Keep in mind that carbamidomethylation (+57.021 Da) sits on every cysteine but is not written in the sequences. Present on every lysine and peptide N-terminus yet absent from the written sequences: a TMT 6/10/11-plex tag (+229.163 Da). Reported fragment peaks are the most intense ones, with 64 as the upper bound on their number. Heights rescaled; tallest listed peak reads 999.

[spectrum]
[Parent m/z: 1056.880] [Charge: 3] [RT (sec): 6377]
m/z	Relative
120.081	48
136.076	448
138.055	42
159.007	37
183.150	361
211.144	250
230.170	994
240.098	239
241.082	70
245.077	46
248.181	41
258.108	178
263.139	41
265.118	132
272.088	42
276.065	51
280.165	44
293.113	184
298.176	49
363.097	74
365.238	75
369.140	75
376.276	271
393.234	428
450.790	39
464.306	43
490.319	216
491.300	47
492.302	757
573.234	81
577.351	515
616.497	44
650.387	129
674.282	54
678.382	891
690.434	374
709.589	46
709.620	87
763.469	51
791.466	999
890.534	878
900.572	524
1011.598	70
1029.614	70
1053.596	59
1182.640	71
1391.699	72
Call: YVWLVYEQEQPLSCDEPILSNK
ID confidence: firm
Modifications: only the fixed ones | Bonds covered: 14 of 21 | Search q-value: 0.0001 | From protein: Phosphatidylethanolamine-binding protein 1 (Pebp1, P70296) | Location: 120-141 | Species: Mus musculus | Measured neutral mass: 3167.618 Da | Stretches of unproven order: Q8-L12, S13-D15, P17-I18
Fragment assignments: b4 791.47, whole tag 230.17, b3 678.38, b5 890.53, b2 492.30, y6 900.57, y3 577.35, imm(Y) 136.08, b1 393.23, y4 690.43, PL-CO internal 183.15, y1 376.28, PL internal 211.14, EQ-H2O internal 240.10, y2 490.32, YE internal 293.11, EQ internal 258.11, YE-CO internal 265.12, a3 650.39, PLSCD internal 573.23, a1 365.24, SCD internal 363.10, y10 1391.70, b7 1182.64, y7 1029.61, y7-H2O 1011.60, b6 1053.60, a4 763.47, CD internal 276.07, PLS internal 298.18, DE internal 245.08, PLS-H2O internal 280.17, a2 464.31, VY internal 263.14, y6++ 450.79

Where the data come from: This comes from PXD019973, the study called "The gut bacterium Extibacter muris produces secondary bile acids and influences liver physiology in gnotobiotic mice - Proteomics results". In terms of species, the sample is from Mus musculus. Enzymatic digestion was performed using trypsin. The instrument was Q Exactive HF.